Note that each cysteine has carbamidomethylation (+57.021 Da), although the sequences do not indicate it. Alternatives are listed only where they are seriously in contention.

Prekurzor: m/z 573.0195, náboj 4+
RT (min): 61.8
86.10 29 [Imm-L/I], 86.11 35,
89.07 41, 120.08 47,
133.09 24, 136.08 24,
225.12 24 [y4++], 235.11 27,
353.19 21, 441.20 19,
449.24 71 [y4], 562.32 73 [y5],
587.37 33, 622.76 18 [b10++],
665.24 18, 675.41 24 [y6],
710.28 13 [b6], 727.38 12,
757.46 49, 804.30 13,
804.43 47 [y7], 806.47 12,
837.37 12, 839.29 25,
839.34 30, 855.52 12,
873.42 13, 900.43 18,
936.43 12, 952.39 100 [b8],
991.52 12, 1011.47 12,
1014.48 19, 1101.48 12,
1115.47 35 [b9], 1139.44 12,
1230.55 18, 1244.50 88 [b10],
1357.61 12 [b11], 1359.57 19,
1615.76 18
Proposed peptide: DDNIDHEIYELQEILTNSK
Match confidence: very high
Monoisotopic mass: 2288.0808 Da
Neutral mass: 2288.049 Da
Cleavage: one end was not made by the enzyme
Order not shown by the fragments: D1-H6, E7-I8, T16-K19

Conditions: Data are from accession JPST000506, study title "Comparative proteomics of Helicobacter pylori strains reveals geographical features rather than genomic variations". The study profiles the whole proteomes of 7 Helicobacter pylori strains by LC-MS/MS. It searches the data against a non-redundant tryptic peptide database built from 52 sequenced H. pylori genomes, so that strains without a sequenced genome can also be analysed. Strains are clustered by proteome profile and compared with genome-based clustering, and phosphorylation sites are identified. Experimental condition: organism: Helicobacter pylori. The protease used was trypsin.